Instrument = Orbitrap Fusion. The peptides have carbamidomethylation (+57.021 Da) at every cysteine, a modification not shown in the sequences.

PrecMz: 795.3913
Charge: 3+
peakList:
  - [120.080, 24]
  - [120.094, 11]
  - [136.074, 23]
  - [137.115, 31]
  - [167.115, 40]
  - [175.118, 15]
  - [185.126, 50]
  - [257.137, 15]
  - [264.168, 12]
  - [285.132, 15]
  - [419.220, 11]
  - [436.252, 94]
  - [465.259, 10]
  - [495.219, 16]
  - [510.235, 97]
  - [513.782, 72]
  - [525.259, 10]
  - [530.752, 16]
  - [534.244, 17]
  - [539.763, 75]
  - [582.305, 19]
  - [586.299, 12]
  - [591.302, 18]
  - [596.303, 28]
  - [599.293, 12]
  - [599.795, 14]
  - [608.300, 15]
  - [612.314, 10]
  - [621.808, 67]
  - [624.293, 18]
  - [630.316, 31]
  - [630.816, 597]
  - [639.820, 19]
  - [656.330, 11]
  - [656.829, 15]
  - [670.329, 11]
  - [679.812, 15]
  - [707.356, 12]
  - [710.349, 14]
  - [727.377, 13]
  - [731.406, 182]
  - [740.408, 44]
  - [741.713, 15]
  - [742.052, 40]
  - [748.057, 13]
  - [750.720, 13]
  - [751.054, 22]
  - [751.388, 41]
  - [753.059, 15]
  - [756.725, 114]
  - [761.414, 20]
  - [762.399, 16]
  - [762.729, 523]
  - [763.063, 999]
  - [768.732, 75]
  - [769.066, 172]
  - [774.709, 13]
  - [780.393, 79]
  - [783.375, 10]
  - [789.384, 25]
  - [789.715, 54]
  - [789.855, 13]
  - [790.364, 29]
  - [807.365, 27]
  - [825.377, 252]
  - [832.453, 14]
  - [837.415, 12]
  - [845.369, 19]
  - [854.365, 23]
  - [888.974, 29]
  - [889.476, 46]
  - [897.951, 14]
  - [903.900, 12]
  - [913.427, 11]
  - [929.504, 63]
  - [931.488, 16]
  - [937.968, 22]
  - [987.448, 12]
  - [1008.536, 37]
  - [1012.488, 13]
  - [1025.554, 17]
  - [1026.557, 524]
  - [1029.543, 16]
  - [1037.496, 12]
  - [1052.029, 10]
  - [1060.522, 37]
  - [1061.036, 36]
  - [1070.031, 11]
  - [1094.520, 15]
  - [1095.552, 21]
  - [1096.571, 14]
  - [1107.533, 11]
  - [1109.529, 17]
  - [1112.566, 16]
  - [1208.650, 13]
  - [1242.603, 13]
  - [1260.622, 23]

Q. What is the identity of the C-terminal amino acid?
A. Arginine, R.

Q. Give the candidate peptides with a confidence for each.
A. R[+10.0083]PMDSLDSR[+10.0083]LS[+79.9663]PPAGLFTSAR[+10.0083]
Confidence: 98%
Lower-ranked matches: none close

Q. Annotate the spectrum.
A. 120.080 imm F; 167.115 y1-H2O; 185.126 y1; 264.168 b2; 436.252 int(PPAGL); 465.259 y9²⁺; 510.235 b4; 513.782 y10²⁺; 530.752 b9-H2O²⁺; 539.763 b9²⁺; 591.302 y5; 596.303 b10²⁺; 630.816 b11-H3PO4²⁺; 679.812 b11²⁺; 710.349 b6; 731.406 y14-H3PO4²⁺; 761.414 y7; 762.729 p-H3PO4³⁺; 763.063 p-H3PO4³⁺ M+1; 780.393 y14²⁺; 789.384 p-H2O³⁺; 789.715 p-NH3³⁺; 807.365 b7-H2O; 825.377 b7; 832.453 y8; 888.974 y17-H3PO4²⁺; 889.476 y17-H3PO4²⁺ M+1; 929.504 y9; 937.968 y17²⁺; 1008.536 y10-H2O; 1012.488 b18-H2O²⁺; 1026.557 y10; 1109.529 y20²⁺; 1208.650 y12-H3PO4; 1260.622 b11-H3PO4

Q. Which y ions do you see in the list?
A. y1, y5, y7, y8, y9, y10, y14, y17 and y20.